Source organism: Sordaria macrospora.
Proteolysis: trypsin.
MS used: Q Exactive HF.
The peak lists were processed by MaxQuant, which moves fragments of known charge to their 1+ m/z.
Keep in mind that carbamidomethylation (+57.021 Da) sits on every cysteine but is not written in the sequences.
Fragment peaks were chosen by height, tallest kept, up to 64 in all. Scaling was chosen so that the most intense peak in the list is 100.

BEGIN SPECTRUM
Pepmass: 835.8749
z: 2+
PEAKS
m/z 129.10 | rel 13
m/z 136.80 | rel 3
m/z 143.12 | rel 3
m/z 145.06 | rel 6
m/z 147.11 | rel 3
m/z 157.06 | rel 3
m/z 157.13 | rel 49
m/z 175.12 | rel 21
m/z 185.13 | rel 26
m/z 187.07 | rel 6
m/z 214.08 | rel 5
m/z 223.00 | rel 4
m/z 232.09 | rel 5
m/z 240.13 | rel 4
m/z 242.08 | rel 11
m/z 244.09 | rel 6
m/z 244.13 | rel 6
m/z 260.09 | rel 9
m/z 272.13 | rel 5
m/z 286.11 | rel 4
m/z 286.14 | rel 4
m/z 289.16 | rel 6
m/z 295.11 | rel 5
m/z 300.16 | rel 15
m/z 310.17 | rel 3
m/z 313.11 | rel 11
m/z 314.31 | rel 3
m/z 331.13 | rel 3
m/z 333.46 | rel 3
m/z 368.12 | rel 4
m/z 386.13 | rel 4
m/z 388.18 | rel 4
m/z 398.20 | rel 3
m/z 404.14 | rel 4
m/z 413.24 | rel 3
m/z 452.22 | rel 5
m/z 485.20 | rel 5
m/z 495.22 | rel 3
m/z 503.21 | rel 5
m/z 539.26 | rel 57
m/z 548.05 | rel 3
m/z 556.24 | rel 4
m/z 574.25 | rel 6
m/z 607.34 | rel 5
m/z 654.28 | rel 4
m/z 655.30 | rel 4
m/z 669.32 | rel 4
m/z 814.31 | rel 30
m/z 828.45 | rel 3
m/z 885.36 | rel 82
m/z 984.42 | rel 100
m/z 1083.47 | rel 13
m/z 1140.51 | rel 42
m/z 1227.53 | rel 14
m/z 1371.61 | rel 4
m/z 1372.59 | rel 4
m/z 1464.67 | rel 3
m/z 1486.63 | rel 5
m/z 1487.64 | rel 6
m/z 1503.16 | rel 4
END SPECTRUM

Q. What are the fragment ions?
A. 145.06 (internal GS), 157.13 (a2), 175.12 (y1), 185.13 (b2), 187.07 (internal AD), 214.08 (internal GSS-H2O), 232.09 (internal GSS), 244.09 (internal ADG), 244.13 (internal SGV), 272.13 (y2-NH3), 289.16 (y2), 300.16 (b3), 331.13 (internal ADGS), 452.22 (y3), 539.26 (y4), 654.28 (y5), 669.32 (b8-H2O), 814.31 (y6), 885.36 (y7), 984.42 (y8), 1140.51 (y10), 1371.61 (y13), 1486.63 (y14), 1487.64 (y14 13C)

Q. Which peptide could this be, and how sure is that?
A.
1. IADGSSGVVACDSYNR (prob. 99%)